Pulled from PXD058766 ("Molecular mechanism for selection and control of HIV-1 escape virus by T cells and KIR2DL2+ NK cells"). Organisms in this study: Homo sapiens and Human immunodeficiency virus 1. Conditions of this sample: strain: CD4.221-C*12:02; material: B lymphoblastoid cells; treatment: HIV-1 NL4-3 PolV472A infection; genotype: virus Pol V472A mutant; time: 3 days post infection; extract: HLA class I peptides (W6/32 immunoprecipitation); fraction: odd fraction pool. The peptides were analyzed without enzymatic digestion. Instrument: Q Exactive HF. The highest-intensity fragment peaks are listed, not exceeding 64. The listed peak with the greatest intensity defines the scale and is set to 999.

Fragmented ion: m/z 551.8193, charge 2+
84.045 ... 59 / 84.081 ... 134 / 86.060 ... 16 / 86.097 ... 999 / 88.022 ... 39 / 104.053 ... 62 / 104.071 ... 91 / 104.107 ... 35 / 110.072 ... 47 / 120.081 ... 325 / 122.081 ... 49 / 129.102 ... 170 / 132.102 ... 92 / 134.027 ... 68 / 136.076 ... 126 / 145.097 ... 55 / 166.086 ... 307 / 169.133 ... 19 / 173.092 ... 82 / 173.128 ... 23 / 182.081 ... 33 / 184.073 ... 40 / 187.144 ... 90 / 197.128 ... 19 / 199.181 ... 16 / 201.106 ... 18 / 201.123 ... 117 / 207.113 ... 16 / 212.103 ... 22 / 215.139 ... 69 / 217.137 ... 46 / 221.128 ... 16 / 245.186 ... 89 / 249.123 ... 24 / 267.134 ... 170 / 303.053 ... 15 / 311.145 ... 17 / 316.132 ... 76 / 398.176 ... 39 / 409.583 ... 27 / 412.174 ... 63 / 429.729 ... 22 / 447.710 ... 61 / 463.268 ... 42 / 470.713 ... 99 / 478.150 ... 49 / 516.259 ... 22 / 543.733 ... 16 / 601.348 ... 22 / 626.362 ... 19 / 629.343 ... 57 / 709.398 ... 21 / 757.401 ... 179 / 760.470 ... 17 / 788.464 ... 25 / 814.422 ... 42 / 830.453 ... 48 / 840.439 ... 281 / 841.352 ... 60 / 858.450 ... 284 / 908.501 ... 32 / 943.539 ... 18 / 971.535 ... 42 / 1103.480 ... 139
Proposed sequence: MIRDIQTLL - very high
Modifications: none
Formula: C48H87N13O14S
Share of listed intensity explained: 46%
Backbone bonds with an ion: 5 of 8
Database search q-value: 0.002
Organism: Homo sapiens
Precursor neutral mass: 1101.624 Da
Residues the ladder does not order: M1-D4
Marked peaks: 84.045 is imm(Q-NH3) | 86.097 is imm(L/I) | 104.053 is imm(M) | 132.102 is y1 | 187.144 is int TL-CO | 197.128 is int TL-H2O | 215.139 is int TL | 217.137 is a2 | 245.186 is y2 | 429.729 is b7++ | 516.259 is b4 | 601.348 is a5 | 629.343 is b5 | 757.401 is b6 | 830.453 is a7 | 840.439 is b7-H2O | 858.450 is b7 | 943.539 is a8 | 971.535 is b8